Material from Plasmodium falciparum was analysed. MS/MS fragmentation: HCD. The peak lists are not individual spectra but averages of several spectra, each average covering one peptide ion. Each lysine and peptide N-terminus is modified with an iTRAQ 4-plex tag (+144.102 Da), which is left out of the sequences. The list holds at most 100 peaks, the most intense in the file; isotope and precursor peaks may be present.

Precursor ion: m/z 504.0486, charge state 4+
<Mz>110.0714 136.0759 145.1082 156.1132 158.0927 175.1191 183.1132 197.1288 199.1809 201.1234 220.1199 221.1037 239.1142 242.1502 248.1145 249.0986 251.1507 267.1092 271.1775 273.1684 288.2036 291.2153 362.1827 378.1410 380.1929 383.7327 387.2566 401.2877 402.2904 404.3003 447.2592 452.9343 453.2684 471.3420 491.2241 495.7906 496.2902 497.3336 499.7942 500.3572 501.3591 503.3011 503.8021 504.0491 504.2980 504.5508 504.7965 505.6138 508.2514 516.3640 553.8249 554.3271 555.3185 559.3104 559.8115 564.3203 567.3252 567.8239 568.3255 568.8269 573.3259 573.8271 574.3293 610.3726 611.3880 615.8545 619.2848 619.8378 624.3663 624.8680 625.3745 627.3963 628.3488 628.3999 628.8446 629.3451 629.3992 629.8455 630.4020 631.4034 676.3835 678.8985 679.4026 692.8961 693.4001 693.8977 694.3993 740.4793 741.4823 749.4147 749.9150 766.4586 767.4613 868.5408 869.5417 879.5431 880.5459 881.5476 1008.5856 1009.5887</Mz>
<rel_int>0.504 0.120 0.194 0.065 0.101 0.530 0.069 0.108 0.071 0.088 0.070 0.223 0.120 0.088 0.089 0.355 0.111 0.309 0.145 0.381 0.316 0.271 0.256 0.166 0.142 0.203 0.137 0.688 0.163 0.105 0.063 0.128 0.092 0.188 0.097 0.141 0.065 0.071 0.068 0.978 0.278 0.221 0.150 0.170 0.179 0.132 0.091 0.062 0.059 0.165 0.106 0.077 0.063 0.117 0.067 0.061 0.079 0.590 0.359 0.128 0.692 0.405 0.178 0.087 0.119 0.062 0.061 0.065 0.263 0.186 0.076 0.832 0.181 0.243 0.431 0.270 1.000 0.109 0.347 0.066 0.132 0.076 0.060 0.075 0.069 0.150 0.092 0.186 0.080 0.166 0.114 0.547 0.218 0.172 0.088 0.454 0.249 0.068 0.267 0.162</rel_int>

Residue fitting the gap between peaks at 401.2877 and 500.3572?
Measured gap 99.0695 versus residue mass 99.0684: a match to valine (V).

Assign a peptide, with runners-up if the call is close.
QLIQLQHELHEVILR, 99%

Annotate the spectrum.
immonium H: 110.0714
intact tag: 145.1082
y1-NH3: 158.0927
y1: 175.1191
internal HE-CO: 239.1142
internal IQ: 242.1502
internal HE-H2O: 249.0986
internal LH: 251.1507
internal HE: 267.1092
y2-NH3: 271.1775
b1: 273.1684
y2: 288.2036
internal HEL-H2O: 362.1827
internal HEL: 380.1929
y6++: 383.7327
y3: 401.2877
y3 iso1: 402.2904
a3: 471.3420
y8-H2O++: 495.7906
y8-H2O++ iso1: 496.2902
parent-NH3++++: 499.7942
y4: 500.3572
y4 iso1: 501.3591
parent++++: 504.0491
parent++++ iso1: 504.2980
parent++++ iso2: 504.5508
parent++++ iso3: 504.7965
internal LQHE: 508.2514
b8-NH3++: 559.3104
b8-NH3++ iso1: 559.8115
y9-H2O++: 564.3203
b8++: 567.8239
b8++ iso1: 568.3255
b8++ iso2: 568.8269
y9++: 573.3259
y9++ iso1: 573.8271
y9++ iso2: 574.3293
b4-NH3: 610.3726
y5-H2O: 611.3880
b9-NH3++: 615.8545
b9++: 624.3663
b9++ iso1: 624.8680
b9++ iso2: 625.3745
b4: 627.3963
y10-H2O++: 628.3488
b4 iso1: 628.3999
y10-NH3++: 628.8446
y10-NH3++ iso1: 629.3451
y5: 629.3992
y10-NH3++ iso2: 629.8455
y5 iso1: 630.4020
y5 iso2: 631.4034
b10++: 692.8961
b10++ iso1: 693.4001
y11++: 693.8977
y11++ iso1: 694.3993
b5: 740.4793
b5 iso1: 741.4823
y6: 766.4586
y6 iso1: 767.4613
b6: 868.5408
b6 iso1: 869.5417
y7: 879.5431
y7 iso1: 880.5459
y7 iso2: 881.5476
y8: 1008.5856
y8 iso1: 1009.5887

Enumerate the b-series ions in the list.
b1, b4, b5, b6, b8, b9 and b10.

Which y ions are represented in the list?
y1, y2, y3, y4, y5, y6, y7, y8, y9 and y11.